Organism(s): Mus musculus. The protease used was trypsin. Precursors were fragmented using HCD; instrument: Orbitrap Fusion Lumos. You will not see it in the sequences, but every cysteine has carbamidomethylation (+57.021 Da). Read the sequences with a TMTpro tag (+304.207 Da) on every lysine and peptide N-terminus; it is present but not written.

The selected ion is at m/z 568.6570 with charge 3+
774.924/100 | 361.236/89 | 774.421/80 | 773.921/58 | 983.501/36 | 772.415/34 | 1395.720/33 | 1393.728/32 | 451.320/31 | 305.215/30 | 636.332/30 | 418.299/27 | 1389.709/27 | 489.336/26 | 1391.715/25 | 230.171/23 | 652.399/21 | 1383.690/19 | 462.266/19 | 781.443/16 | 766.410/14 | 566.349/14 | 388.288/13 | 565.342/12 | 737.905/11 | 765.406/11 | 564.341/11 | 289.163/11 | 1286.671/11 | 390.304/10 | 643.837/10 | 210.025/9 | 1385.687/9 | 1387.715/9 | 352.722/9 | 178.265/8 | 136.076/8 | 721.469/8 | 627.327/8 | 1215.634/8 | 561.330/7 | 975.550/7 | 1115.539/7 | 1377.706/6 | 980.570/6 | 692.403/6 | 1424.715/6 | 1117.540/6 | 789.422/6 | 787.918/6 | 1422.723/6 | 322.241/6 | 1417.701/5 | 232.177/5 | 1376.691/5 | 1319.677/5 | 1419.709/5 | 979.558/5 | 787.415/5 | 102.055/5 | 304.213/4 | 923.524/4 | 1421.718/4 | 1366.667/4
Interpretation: LAYESDNRK (prob. 0.99)
Precursor mass error: -0.4 ppm; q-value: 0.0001; From protein: Tetratricopeptide repeat protein 19, mitochondrial (Ttc19, Q8CC21); Location: 116-124; Residues whose order the peaks leave open: S5-D6
Labelled peaks:
102.055 → imm. E
136.076 → imm. Y
304.213 → y2^2
305.215 → tag ion
352.722 → y3-NH3^2
361.236 → y3^2
390.304 → a1
418.299 → b1
451.320 → y1
462.266 → y5^2
489.336 → b2
627.327 → b8^2
643.837 → y8^2
652.399 → b3
721.469 → y3
781.443 → b4
923.524 → y5
983.501 → b6
1215.634 → y7
1286.671 → y8